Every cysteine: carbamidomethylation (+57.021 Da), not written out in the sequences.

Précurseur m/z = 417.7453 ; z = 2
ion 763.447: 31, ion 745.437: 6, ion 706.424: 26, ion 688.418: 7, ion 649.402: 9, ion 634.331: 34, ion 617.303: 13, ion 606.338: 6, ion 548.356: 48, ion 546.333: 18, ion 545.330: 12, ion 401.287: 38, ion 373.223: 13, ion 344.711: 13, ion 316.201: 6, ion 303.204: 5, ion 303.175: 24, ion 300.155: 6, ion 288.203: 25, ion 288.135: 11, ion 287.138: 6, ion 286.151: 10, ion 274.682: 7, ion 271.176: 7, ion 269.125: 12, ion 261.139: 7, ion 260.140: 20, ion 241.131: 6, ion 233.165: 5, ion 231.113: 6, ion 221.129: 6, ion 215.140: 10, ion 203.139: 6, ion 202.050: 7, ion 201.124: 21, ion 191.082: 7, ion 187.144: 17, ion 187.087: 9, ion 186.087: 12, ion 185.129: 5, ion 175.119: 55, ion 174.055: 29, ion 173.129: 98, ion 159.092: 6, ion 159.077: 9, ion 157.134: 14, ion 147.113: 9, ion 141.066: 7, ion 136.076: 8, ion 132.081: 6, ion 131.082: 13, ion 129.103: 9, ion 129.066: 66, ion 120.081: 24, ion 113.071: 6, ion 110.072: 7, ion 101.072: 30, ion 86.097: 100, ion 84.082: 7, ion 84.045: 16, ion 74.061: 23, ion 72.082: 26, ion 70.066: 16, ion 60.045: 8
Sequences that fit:
#1 AGGTFILR	0.99
PTMs: none
Molecular formula: C38H63N11O10
Monoisotopic mass: 833.4759 Da
Mass error: +0.1 ppm
Share of listed intensity explained: 53%
Organism: Paracoccus denitrificans
Residues the ladder does not order: none
Ion assignments: 74.061 is immonium T | 86.097 is immonium L/I | 101.072 is a2 | 120.081 is immonium F | 129.066 is b2 | 131.082 is int(GT-CO) | 141.066 is int(GT-H2O) | 159.077 is int(GT) | 175.119 is y1 | 186.087 is b3 | 269.125 is b4-H2O | 271.176 is y2-NH3 | 274.682 is y4++ | 287.138 is b4 | 288.203 is y2 | 316.201 is y5-H2O++ | 344.711 is y6-H2O++ | 373.223 is y7-H2O++ | 401.287 is y3 | 548.356 is y4 | 649.402 is y5 | 688.418 is y6-H2O | 706.424 is y6 | 745.437 is y7-H2O | 763.447 is y7

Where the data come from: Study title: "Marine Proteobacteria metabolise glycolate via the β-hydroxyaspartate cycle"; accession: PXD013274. The sample under study is from Paracoccus denitrificans PD1222. Conditions of this sample: strain: PD1222; material: cells; time: mid-exponential phase; extract: SDS lysate, tryptic peptides (SP3). The digest was prepared with trypsin. The mass spectrometer used for acquisition was Q Exactive.